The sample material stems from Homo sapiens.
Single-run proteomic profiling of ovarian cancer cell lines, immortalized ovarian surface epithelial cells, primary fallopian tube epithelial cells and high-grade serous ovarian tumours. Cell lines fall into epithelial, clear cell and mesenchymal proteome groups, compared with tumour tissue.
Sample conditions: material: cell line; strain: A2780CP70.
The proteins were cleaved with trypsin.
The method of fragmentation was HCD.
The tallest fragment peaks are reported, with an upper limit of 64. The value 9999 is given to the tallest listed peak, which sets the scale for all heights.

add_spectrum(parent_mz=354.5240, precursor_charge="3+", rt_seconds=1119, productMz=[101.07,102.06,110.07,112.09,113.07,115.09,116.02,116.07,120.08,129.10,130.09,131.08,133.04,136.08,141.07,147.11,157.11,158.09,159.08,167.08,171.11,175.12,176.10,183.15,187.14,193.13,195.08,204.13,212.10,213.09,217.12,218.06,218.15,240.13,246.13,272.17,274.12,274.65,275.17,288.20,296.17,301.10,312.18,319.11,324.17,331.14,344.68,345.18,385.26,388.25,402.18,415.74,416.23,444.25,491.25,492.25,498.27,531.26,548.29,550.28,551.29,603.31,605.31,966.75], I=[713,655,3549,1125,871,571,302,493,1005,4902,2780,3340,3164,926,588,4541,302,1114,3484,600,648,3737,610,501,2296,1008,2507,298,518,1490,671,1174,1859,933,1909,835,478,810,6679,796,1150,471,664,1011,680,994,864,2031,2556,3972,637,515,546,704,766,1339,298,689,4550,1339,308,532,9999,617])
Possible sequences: {"[Carbamyl]-RRTGC[Carbamidomethyl]IGAK": "90%"}
PTMs: carbamylation on the N-terminus and carbamidomethylation on C5; Elemental formula: C41H76N18O13S; Calculated mass: 1060.5560 Da; Matched intensity: 48%; Bonds covered: 6 of 8; Neutral mass: 1060.550 Da; Residues the ladder does not order: R1-T3
Explained peaks: 112.09: imm. R-NH3, 129.10: y1-H2O, 130.09: y1-NH3, 133.04: imm. C(cam), 147.11: y1, 218.15: y2, 274.65: y5++, 275.17: y3, 301.10: TGC[Carbamidomethyl]-H2O internal, 319.11: TGC[Carbamidomethyl] internal, 331.14: GC[Carbamidomethyl]I internal, 344.68: y7-H2O++, 388.25: y4, 402.18: C[Carbamidomethyl]IGA internal, 531.26: y5-NH3, 548.29: y5, 605.31: y6